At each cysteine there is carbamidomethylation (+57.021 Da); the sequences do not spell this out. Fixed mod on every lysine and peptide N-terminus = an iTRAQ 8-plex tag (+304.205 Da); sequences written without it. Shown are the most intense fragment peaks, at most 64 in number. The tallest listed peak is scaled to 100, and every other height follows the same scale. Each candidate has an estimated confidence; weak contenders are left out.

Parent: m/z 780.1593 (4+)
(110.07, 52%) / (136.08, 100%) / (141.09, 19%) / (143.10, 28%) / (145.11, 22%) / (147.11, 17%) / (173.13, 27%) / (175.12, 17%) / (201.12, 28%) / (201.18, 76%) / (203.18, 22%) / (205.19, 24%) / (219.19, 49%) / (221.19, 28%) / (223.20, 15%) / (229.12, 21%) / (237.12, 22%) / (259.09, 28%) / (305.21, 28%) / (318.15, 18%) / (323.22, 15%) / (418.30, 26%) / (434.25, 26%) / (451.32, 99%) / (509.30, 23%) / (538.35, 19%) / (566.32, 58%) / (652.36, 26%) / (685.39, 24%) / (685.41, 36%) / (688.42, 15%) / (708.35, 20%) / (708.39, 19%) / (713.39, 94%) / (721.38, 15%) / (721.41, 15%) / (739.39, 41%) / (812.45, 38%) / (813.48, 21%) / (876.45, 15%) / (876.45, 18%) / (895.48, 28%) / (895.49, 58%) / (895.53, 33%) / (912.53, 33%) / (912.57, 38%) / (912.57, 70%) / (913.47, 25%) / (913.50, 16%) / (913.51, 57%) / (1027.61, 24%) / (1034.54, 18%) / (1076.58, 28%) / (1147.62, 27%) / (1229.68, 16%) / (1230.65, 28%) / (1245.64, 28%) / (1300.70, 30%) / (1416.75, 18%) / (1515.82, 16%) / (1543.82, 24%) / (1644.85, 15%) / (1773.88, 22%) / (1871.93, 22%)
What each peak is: 451.32 y1 +K | 538.35 y2 +S | 1034.54 y6 | 1147.62 y7 +L | 895.48 y21^3+ | 434.25 b1 +E | 652.36 b3 +FA | 739.39 b4 +S | 876.45 b5 +H | 1245.64 b8 +LQQ | 1543.82 b11 +LQG | 721.38 b4-H2O | 1515.82 a11 | 110.07 immonium H | 305.21 tag ion
Leading candidate: EFASHLQQLQGALNELTEEHSK
Confidence in the match: probable, 90%
Modifications: only the fixed ones; Chemical formula: C122[13C]14H217N37[15N]2O44; Calculated monoisotopic mass: 3116.6352 Da; Precursor mass error: -8.7 ppm; Intensity explained: 24%; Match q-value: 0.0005; From protein: Nuclear mitotic apparatus protein 1 N-terminal hook domain-containing protein (NUMA1, A0ABI8A9V2); Residues: 328-349; Organism: Felis catus

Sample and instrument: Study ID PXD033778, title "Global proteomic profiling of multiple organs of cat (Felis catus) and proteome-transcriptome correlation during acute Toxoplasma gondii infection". Sample origin: Felis catus. Sample details: time: 7 days post-infection. Cleaved with trypsin. For these measurements the instrument was TripleTOF 5600.